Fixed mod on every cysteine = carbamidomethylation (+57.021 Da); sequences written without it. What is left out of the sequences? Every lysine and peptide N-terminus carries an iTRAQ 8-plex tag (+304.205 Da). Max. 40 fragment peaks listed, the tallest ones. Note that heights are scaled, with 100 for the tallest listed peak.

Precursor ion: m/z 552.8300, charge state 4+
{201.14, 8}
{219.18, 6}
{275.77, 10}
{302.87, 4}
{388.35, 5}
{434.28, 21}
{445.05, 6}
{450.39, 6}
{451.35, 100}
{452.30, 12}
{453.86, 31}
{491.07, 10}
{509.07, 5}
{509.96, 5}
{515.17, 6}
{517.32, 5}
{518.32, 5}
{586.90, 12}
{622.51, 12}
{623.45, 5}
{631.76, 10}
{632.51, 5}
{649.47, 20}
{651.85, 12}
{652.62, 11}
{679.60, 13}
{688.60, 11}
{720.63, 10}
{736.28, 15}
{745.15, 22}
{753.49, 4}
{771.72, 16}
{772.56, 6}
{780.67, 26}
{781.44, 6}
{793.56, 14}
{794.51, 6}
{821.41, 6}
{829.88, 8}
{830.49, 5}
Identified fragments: 451.35 [y_1 +K]; 275.77 [y_2++ +V]; 649.47 [y_3 +V]; 720.63 [y_4 +A]; 651.85 [y_9++]; 434.28 [b_1 +E]; 622.51 [b_3 +TS]; 793.56 [b_5 +GN]; 453.86 [b_6++ +L]; 688.60 [b_10++]; 745.15 [b_11++ +L]; 780.67 [b_12++ +A]; 517.32 [b_2-H2O]; 736.28 [b_11-H2O++]; 771.72 [b_12-H2O++]; 631.76 [b_9++ or y_3-H2O]; 679.60 [b_4 or b_10-H2O++]; 452.30 [y_1 M+1]; 623.45 [b_3 M+1]; 794.51 [b_5 M+1]
Rank 1: ETSGNLENLLLAVVK - secure, 99%
Mods: only the fixed ones; Molecular formula: C84[13C]14H170N24[15N]2O30; Calculated mass: 2207.2987 Da; Precursor error: -3.5 ppm; Cleavages seen: 9 of 14; Source protein: Annexin A5 (Anxa5, P14668); Position in protein: 226-240; Residues whose order the peaks leave open: T2-S3, G4-N5, E7-L10

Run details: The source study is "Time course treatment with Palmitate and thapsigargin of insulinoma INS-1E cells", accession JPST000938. The sample material stems from Rattus rattus. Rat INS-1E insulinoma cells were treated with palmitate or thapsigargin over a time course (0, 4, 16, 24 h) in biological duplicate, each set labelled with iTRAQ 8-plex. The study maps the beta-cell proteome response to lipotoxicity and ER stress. Recorded for this sample: material: INS-1E insulinoma cells; strain: INS-1E. Proteolysis was carried out with trypsin. Data were collected with CID fragmentation on LTQ Orbitrap Velos. MS2 resolution: low (0.5 m/z tolerance).